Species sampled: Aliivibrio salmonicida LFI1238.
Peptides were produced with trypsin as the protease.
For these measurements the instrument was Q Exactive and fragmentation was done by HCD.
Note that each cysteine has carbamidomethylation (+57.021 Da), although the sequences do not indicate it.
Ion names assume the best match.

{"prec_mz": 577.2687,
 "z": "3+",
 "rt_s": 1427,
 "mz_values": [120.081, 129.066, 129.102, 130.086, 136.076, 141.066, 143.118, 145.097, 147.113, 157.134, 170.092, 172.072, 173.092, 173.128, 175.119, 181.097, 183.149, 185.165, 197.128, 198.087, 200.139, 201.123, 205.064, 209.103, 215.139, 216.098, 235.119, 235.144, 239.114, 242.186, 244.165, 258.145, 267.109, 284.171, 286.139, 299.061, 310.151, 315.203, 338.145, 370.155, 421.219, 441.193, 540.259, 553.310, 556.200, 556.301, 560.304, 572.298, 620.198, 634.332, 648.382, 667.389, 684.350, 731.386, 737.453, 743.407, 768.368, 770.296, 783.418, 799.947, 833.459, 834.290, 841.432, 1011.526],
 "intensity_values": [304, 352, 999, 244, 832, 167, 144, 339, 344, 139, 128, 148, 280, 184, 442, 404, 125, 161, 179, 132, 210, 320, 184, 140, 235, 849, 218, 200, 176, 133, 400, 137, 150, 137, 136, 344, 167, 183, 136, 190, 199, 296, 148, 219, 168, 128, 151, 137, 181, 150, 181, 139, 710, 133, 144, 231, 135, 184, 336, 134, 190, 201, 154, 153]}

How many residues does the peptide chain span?
Residues: 16.

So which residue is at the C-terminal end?
K, that is, lysine.

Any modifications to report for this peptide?
Yes, record oxidation on M1.

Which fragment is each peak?
mz,ion
129.102,y1-H2O
130.086,y1-NH3
141.066,b2-CH4SO
147.113,y1
205.064,b2
244.165,y2
310.151,internal THA
315.203,y3
370.155,internal MTH
441.193,internal MTHA
553.310,y5
556.200,b6-CH4SO
620.198,b6
684.350,y6
770.296,b8-CH4SO
783.418,y7
834.290,b8
1011.526,y9

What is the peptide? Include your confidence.
M[Oxidation]GENGDVDLVMTHAPK (confident)

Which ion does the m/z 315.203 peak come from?
m/z 315.203 is identified as y3, representing the last 3 residues (APK), charge 1+.